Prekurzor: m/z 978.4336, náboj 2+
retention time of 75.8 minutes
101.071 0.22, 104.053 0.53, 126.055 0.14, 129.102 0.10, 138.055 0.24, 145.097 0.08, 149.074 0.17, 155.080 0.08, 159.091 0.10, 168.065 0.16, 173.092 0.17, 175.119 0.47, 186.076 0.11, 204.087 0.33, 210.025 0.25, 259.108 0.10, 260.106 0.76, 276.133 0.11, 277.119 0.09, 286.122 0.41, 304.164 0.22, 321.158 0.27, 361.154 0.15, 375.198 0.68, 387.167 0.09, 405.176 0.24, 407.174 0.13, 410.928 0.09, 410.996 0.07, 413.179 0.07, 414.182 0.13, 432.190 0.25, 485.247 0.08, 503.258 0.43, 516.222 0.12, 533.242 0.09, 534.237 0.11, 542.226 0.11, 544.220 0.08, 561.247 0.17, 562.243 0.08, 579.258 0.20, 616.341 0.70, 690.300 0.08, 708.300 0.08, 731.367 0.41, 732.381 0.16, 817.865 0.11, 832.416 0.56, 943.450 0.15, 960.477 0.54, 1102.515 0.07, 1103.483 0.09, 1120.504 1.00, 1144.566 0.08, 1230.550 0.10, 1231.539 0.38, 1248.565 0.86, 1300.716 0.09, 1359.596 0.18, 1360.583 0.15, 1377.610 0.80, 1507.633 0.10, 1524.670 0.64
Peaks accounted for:
1120.504 y9
1248.565 y10
1377.610 y11
260.106 int(MQ)
616.341 y5
375.198 y3
1524.670 y12
832.416 y7
960.477 y8
104.053 imm. M
175.119 y1
503.258 y4
731.367 y6
286.122 b3-H2O
1231.539 y10-NH3
432.190 b4
405.176 int(QFE)
304.164 y2
101.071 imm. Q
579.258 b5
1359.596 y11-H2O
561.247 b5-H2O
173.092 b2
361.154 int(TMQ)
1360.583 y11-NH3
943.450 y8-NH3
414.182 b4-H2O
407.174 int(MQF)
276.133 a3
817.865 y13-H2O^2+
259.108 int(FE-H2O)
1230.550 y10-H2O
1507.633 y12-NH3
277.119 int(FE)
387.167 int(QFE-H2O)
1103.483 y9-NH3
708.300 b6
485.247 y4-H2O
145.097 a2
155.080 b2-H2O
690.300 b6-H2O
Putative IDs:
  ATMQFEQC[+57.0215]QTDLQAER [0.99]
Mods: carbamidomethylation on C8; Theoretical neutral mass: 1954.8513 Da; Intensity explained: 80%; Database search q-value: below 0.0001; Protein: Myosin motor domain-containing protein (DPMN_026642, A0A9D4RDQ0); Location: 1655-1670

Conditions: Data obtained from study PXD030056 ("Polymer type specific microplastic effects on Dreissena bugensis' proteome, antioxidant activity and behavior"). The biological source of the sample is Dreissena rostriformis bugensis. Sample conditions: material: digestive gland. Enzymatic digestion was performed using trypsin. Spectrometer: Q Exactive HF-X.